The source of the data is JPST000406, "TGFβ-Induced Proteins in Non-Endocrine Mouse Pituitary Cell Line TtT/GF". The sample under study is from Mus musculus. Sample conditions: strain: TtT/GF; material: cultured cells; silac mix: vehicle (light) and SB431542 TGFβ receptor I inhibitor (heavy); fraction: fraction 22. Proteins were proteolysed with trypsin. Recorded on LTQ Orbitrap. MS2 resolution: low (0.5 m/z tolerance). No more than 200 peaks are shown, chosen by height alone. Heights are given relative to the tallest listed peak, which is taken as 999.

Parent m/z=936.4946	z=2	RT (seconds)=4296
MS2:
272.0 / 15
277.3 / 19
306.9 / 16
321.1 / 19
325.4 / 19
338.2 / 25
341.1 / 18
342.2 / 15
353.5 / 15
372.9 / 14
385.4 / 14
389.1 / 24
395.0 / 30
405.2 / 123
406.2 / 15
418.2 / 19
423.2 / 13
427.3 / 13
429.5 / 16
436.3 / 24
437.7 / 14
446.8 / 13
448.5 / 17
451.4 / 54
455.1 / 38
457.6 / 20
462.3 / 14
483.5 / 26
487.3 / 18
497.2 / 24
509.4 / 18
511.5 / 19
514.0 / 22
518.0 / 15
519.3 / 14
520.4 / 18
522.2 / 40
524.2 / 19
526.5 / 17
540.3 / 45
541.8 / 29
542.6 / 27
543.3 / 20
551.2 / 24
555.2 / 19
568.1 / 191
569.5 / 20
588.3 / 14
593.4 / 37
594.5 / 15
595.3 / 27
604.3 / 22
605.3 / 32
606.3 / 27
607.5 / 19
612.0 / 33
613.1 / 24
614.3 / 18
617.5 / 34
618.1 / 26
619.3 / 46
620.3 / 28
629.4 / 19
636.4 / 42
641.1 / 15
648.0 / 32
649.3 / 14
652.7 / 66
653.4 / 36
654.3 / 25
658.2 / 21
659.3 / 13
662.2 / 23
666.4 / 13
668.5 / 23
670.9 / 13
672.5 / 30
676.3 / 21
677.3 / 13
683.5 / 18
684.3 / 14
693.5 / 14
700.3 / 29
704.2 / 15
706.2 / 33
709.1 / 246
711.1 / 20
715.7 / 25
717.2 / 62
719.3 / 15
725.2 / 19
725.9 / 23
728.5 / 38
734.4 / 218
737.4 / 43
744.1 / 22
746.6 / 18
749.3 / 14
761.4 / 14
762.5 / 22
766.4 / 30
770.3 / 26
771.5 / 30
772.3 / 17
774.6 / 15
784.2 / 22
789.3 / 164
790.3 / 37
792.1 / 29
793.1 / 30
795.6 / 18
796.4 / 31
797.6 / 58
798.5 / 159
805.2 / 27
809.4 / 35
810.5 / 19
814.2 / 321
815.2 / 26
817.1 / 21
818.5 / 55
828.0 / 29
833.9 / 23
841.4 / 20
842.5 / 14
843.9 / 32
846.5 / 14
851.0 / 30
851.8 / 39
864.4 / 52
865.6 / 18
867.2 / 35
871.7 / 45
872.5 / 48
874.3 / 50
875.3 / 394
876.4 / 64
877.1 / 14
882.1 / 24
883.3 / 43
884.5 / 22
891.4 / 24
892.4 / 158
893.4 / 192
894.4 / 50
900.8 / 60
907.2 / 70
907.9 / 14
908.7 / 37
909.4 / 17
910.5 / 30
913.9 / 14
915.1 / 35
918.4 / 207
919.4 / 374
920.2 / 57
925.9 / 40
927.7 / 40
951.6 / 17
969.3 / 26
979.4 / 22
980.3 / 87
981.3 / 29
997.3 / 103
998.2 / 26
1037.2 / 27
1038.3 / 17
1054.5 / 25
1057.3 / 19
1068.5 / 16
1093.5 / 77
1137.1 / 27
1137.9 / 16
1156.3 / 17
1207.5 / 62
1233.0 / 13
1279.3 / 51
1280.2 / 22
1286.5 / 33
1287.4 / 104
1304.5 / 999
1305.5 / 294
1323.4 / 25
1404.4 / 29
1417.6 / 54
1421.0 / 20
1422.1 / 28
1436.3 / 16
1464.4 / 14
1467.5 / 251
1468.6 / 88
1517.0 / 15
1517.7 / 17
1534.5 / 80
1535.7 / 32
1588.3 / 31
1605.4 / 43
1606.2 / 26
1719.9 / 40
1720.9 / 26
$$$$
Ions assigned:
m/z 522.2: y5
m/z 875.3: y9
m/z 1093.5: y11 +FA
m/z 1207.5: y12 +N
m/z 1304.5: y13 +P
m/z 1467.5: y14 +Y
m/z 734.4: y14 2+
m/z 798.5: y15 2+ +Q
m/z 405.2: b3 +LYQ
m/z 568.1: b4 +Y
m/z 997.3: b8
m/z 1054.5: b9 +G
m/z 1279.3: b11 +PQ
m/z 1534.5: b14 +AAL
m/z 1287.4: y13-NH3
m/z 551.2: b4-NH3
m/z 979.4: b8-H2O
m/z 980.3: b8-NH3
m/z 1404.4: b13-NH3
m/z 406.2: b3 M+1
m/z 876.4: y9 M+1
m/z 981.3: b8-NH3 M+1
m/z 998.2: b8 M+1
m/z 1280.2: b11 M+1
m/z 1305.5: y13 M+1
m/z 1468.6: y14 M+1
Likeliest peptide: LYQYPNFAGPQAALANK(+6), probability 0.99
PTMs: a heavy SILAC label on K17
Chemical formula: C81[13C]6H128N22O24
Precursor mass error: +3.9 ppm
Bond coverage: 10 of 16
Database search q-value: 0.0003
Source protein: Eukaryotic translation initiation factor 2A (Eif2a, Q8BJW6)
Measured neutral mass: 1870.975 Da
Stretches of unproven order: L1-Y2, F7-A8, P10-Q11, A13-L14, A15-K17